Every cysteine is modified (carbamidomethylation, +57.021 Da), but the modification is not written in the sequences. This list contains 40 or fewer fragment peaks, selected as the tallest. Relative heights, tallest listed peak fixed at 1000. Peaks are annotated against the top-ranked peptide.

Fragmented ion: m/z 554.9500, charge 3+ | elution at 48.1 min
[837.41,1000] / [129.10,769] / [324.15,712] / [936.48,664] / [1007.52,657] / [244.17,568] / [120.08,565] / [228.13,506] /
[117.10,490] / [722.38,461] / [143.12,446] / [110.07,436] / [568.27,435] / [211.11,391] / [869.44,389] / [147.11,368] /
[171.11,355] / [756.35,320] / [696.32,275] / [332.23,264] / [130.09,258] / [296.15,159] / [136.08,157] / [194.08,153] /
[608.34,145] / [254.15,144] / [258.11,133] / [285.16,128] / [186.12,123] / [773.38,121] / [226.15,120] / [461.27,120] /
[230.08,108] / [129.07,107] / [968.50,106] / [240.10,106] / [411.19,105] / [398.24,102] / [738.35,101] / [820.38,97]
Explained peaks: y(1) at 147.11, y(3) at 332.23, y(4) at 461.27, y(5) at 608.34, y(6) at 722.38, y(7) at 837.41, y(8) at 936.48, y(9) at 1007.52, b(2) at 228.13, b(3) at 285.16, b(4) at 398.24, y(1)-H2O at 129.10, y(1)-NH3 at 130.09, y(7)-NH3 at 820.38, y(14)-H2O 2+ at 773.38, b(2)-NH3 at 211.11, int GL-CO at 143.12, int GL at 171.11, int GK at 186.12, int DN at 230.08, imm(F) at 120.08
Candidate: VQGLEQ(+0.98)AVDNFEGKK 90%; VQGLEQAVDNFEGKK selected as M+1 5%
Mods: deamidation on Q6
Precursor error: +1.3 ppm
Precursor neutral mass: 1661.828 Da
Order not fixed by the main ion series: V1-Q2, E5-Q6, G13-K14

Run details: The sample was obtained from Homo sapiens. The protease here was trypsin. Note that fragmentation was by HCD.